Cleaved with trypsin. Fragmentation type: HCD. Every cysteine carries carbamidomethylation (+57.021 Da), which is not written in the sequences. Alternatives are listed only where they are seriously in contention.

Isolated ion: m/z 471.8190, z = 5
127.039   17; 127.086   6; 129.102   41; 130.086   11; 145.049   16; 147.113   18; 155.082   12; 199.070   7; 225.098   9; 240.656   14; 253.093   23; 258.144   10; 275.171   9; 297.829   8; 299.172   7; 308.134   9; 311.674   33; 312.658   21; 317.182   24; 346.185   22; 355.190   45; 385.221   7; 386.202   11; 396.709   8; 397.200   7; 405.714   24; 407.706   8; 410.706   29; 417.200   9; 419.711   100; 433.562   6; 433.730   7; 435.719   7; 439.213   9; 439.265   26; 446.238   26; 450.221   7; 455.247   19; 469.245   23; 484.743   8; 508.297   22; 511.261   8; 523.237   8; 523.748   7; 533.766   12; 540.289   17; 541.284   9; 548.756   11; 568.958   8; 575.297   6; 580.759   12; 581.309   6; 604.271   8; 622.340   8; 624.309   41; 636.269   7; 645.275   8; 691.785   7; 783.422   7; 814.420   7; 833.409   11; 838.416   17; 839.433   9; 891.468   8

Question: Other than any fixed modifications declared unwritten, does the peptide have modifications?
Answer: Affirmative: oxidation on M13.

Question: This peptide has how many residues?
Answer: The peptide has 19 residues.

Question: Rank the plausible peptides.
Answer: IRTHNSEVEEDDM[Oxidation]DKHQQK [very high, 99%]

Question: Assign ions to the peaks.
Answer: {"147.113": "y1 +K", "275.171": "y2 +Q", "540.289": "y4 +HQ", "523.237": "y8++", "645.275": "y10++ +ED", "508.297": "b4", "622.340": "b5 +N", "311.674": "b5++", "355.190": "b6++ +S", "838.416": "b7 +E", "419.711": "b7++", "469.245": "b8++ +V", "533.766": "b9++ +E", "129.102": "y1-H2O", "130.086": "y1-NH3", "258.144": "y2-NH3", "385.221": "y3-H2O", "386.202": "y3-NH3", "636.269": "y10-H2O++", "127.086": "b2-NH3++", "346.185": "b6-H2O++", "410.706": "b7-H2O++"}

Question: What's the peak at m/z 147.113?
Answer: m/z 147.113 is assigned as y1, that is, the last residue (K), charge 1+.

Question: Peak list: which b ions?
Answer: b4, b5, b6, b7, b8 and b9.

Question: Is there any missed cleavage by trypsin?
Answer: No cut occurred after R2 and K15, so the count is 2.

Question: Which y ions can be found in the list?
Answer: y1, y2, y4, y8 and y10.